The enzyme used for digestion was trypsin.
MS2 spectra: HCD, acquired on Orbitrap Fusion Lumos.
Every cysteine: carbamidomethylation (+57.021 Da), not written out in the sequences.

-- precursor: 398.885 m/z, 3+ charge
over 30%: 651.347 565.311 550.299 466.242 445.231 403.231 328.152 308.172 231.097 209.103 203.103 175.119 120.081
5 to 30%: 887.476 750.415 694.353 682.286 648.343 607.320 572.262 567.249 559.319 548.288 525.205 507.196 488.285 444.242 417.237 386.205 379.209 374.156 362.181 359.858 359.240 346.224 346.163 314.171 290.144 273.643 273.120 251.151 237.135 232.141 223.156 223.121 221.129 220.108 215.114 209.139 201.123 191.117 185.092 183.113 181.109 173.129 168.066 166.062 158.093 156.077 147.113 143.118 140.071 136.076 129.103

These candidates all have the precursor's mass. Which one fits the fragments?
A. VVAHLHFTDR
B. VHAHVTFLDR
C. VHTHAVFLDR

B = VHAHVTFLDR.

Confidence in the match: 0.99
Peak assignments: 120.08 F immonium, 158.09 y1-NH3, 175.12 y1, 209.14 a2, 223.12 b4(2+), 237.14 b2, 273.12 y2-NH3, 290.14 y2, 308.17 b3, 314.17 b6-H2O(2+), 346.16 internal-HAH, 386.21 y3-NH3, 403.23 y3, 417.24 a4, 444.24 y7(2+), 445.23 b4, 548.29 y9(2+), 550.30 y4, 651.35 y5, 750.42 y6, 887.48 y7